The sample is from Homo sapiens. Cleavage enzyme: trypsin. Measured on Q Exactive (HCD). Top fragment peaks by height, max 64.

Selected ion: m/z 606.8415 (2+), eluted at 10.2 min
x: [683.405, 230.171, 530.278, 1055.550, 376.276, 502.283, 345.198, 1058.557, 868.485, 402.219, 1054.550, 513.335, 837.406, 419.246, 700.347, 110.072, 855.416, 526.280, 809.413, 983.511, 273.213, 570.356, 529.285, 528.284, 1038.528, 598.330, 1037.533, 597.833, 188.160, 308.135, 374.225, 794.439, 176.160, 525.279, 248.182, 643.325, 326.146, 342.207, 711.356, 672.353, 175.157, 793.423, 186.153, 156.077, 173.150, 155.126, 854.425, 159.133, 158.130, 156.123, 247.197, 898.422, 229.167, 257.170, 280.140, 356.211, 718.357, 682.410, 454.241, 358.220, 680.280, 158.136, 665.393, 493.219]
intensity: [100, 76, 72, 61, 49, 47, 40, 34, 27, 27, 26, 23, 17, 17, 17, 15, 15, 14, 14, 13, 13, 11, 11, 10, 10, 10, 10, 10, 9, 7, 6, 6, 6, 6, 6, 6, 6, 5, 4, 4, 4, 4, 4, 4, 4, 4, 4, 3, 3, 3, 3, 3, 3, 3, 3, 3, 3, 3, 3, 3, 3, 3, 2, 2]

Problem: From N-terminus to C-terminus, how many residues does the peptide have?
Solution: 7 residues.

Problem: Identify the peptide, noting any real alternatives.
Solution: (tmt)-DGQP(ox)GHK(tmt) - 0.90

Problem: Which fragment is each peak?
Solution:
110.072 → imm(H)
230.171 → intact tag
308.135 → internal P(ox)GH
342.207 → y4 2+
345.198 → b1
374.225 → a2
376.276 → y1
402.219 → b2
502.283 → a3
513.335 → y2
530.278 → b3
570.356 → y3
597.833 → precursor-H2O 2+
598.330 → precursor-NH3 2+
643.325 → b4
665.393 → y4-H2O
672.353 → a5
683.405 → y4
700.347 → b5
794.439 → y5-NH3
809.413 → a6
837.406 → b6
868.485 → y6

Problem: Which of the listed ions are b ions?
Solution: b1, b2, b3, b4, b5 and b6.

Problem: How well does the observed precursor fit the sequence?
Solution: The expected m/z is 606.8405, making the error +1.7 ppm.

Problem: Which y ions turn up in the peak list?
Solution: y1, y2, y3, y4 and y6.

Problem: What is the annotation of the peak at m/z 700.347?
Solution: mz=700.347; ion=b5; description=the first 5 residues (DGQPG), charge 1+